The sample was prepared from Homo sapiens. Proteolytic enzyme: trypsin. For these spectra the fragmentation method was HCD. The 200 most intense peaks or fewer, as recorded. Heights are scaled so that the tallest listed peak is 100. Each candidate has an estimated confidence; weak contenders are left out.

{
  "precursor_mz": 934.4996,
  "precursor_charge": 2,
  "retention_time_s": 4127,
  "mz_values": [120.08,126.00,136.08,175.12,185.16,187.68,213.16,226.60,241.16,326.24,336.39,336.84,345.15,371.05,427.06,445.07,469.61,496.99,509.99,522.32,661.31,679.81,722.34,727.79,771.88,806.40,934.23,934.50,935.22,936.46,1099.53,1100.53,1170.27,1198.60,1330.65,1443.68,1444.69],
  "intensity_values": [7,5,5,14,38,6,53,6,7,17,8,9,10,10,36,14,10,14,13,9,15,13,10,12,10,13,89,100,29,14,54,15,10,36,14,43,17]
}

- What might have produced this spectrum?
  LVLVNMVYFKGQWDR (0.99)

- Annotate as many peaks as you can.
  120.08: F immonium | 136.08: Y immonium | 175.12: y1+ | 185.16: a2+ | 213.16: b2+ | 326.24: b3+ | 522.32: b5-NH3+ | 661.31: y5+ | 722.34: y11++ | 771.88: y12++ | 934.50: precursor++ | 936.46: y7+ | 1099.53: y8+ | 1100.53: y8+ M+1 | 1198.60: y9+ | 1443.68: y11+ | 1444.69: y11+ M+1

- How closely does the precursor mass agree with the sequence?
  Against the calculated m/z of 934.4980, the error is +1.7 ppm.

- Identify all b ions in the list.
  b2 and b3.

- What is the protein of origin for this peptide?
  Serpin B13 (SERPINB13, Q9UIV8), residues 175 to 189.